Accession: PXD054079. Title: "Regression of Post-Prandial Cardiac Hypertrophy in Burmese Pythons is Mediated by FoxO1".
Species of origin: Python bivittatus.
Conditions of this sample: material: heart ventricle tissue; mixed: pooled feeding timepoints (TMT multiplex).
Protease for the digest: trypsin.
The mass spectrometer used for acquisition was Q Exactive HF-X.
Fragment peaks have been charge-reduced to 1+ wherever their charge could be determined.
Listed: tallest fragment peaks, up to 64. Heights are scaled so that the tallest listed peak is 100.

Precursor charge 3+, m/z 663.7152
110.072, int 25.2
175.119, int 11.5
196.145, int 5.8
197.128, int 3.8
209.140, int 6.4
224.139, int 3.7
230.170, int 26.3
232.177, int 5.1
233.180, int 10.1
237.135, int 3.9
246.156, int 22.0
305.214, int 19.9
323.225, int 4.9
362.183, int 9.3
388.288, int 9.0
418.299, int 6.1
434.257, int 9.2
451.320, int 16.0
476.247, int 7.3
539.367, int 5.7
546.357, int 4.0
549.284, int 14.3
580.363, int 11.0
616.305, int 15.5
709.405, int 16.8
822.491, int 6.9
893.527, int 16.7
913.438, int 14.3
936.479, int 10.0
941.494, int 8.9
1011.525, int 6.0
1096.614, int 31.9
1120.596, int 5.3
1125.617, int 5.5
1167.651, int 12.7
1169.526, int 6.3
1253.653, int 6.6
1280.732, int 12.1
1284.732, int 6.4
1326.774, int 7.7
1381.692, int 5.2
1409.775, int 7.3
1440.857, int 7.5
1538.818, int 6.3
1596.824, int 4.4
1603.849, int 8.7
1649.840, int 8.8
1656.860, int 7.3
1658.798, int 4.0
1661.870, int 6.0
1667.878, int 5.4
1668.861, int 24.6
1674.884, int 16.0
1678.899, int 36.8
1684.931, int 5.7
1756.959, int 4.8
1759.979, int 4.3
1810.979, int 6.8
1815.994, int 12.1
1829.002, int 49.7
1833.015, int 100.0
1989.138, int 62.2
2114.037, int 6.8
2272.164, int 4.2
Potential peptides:
  [TMTpro]-EDK[TMTpro]DAIEEK[TMTpro] - 99%
Modified residues: a TMTpro tag on the N-terminus, a TMTpro tag on K3 and a TMTpro tag on K9; Chemical formula: C68[13C]21H148N14[15N]6O29; Share of listed intensity explained: 30%; Backbone bonds with an ion: 7 of 8; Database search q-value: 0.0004; Precursor neutral mass: 1988.124 Da; Order not shown by the fragments: K3-D4
Annotated peaks: 305.214: whole tag; 434.257: b1; 451.320: y1; 549.284: b2; 580.363: y2; 709.405: y3; 822.491: y4; 893.527: y5; 1096.614: b4; 1167.651: b5; 1280.732: b6; 1409.775: b7; 1440.857: y7; 1538.818: b8; 1989.138: parent